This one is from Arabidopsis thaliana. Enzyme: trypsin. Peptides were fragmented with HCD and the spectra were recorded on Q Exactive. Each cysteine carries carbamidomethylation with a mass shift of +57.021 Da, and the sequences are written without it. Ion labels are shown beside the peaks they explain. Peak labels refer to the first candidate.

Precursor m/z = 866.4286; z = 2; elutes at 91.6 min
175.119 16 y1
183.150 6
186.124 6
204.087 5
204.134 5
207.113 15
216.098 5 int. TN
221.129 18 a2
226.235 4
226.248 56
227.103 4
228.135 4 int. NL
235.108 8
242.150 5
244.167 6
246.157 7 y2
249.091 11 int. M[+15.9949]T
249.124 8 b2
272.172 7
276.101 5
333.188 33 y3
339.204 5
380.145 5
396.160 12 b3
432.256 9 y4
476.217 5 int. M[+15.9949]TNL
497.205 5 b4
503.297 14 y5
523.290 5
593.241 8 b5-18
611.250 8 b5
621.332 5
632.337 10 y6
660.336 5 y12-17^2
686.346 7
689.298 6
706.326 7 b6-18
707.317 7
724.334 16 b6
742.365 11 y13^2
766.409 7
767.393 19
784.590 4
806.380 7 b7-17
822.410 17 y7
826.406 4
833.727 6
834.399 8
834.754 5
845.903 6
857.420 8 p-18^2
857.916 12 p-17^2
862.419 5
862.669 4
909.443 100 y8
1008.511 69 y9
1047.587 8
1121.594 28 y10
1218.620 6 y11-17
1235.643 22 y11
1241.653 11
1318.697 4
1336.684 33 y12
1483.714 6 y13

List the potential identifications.
TFM[+15.9949]TNLVSW[+3.9949]EAVSAR
Confidence: fairly confident
Competing matches: n/a

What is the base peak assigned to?
mz=909.443; ion=y8; description=the last 8 residues (SWEAVSAR), charge 1+